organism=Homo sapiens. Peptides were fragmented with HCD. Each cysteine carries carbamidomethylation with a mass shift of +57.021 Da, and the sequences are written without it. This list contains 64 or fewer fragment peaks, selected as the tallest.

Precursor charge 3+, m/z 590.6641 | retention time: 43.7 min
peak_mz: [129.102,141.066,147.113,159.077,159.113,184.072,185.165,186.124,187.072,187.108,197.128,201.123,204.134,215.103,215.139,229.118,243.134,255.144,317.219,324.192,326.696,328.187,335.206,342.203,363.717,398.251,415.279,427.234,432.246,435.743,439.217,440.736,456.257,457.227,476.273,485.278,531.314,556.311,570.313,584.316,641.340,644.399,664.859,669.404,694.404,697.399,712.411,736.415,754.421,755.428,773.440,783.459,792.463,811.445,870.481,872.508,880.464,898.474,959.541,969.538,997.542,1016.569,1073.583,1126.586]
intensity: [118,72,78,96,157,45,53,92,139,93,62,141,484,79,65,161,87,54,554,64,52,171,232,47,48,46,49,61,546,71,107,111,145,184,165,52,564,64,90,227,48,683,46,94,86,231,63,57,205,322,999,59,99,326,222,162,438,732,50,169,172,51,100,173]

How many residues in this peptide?
17 residues in total.

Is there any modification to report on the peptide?
Yes. Modification list: acetylation on the N-terminus.

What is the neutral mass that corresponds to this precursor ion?
Computed: 1768.970 Da. Method: (m/z − 1.00728) × 3.

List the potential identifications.
[+42.0106]-ADVKQLGGSVELVDIGK
Confidence: highly likely, 90%

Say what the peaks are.
y7 773.440 | b9 898.474 | y6 644.399 | y5 531.314 | y3 317.219 | y4 432.246 | y2 204.134 | b9-H2O 880.464 | y7-H2O 755.428 | int(ELVD) 457.227 | b11 1126.586 | b10 997.542 | int(LVD) 328.187 | a10 969.538 | y8 872.508 | int(VE) 229.118 | y3 2+ 159.113 | int(VE-CO) 201.123 | y1-H2O 129.102 | b9-H2O 2+ 440.736 | b4-NH3 439.217 | y11 1073.583 | y2-NH3 187.108 | y2-H2O 186.124 | int(EL) 243.134 | int(DV) 215.103 | y1 147.113 | int(EL-CO) 215.139 | int(VEL-H2O) 324.192 | y10 1016.569 | y9 959.541 | int(VEL) 342.203

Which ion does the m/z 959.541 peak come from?
The annotation at m/z 959.541 is y9, which stands for the last 9 residues (SVELVDIGK), charge 1+.

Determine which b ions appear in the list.
b9, b10 and b11.

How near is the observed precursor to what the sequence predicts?
The deviation from the calculated m/z of 590.6596 is +7.6 ppm.

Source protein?
Cytosolic non-specific dipeptidase (CNDP2, Q96KP4), residues 50 to 66.